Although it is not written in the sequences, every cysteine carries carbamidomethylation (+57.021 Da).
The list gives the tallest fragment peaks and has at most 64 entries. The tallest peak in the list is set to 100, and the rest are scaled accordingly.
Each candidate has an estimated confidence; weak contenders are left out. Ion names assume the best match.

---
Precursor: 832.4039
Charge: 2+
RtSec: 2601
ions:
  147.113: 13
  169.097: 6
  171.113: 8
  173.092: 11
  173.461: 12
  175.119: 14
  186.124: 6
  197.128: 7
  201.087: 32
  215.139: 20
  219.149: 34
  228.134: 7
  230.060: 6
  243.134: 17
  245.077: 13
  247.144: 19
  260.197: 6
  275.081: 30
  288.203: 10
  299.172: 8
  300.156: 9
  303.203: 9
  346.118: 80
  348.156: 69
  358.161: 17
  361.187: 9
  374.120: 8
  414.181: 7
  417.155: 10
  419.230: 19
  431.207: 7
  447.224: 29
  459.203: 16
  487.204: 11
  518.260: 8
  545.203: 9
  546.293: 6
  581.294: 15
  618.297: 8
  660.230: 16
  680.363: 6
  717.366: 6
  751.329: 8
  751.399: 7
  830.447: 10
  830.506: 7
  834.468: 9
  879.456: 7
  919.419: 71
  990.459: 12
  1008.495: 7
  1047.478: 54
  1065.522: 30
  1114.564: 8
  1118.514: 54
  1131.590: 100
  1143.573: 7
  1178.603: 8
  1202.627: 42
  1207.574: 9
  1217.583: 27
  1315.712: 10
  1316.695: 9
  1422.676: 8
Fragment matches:
- y1+, 147.11
- y2+, 260.20
- y6+, 751.33
- y8+, 919.42
- y9+, 990.46
- y10+, 1047.48
- y11+, 1118.51
- y12+, 1217.58
- b2+, 201.09
- b3+, 348.16
- b4+, 447.22
- b5+, 546.29
- a2+, 173.09
- a4+, 419.23
- int(VAG), 228.13
- int(VAGA), 299.17
- int(PACTD), 545.20
- int(PACTDD), 660.23
Proposed sequence: AEFVVAGAPACTDDLK
Estimated probability: 0.99
Close rivals: none close
PTMs: only the fixed ones
Monoisotopic mass: 1662.7923 Da
Precursor mass error: +0.6 ppm
Cleavages seen: 10 of 15
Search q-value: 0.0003
Order not fixed by the main ion series: A1-E2, P9-A10, C11-D14

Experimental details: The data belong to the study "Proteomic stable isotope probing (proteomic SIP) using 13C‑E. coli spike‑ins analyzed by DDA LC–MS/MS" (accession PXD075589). The sample: organism: mouse gut microbiome with Escherichia coli spike-in; material: feces peptides spiked with E. coli peptides; treatment: 13C-labeled E. coli peptide spike-in; dose: 2 atom% 13C. The proteins underwent trypsin digestion. Tandem mass spectra were obtained on Orbitrap Fusion by means of HCD fragmentation.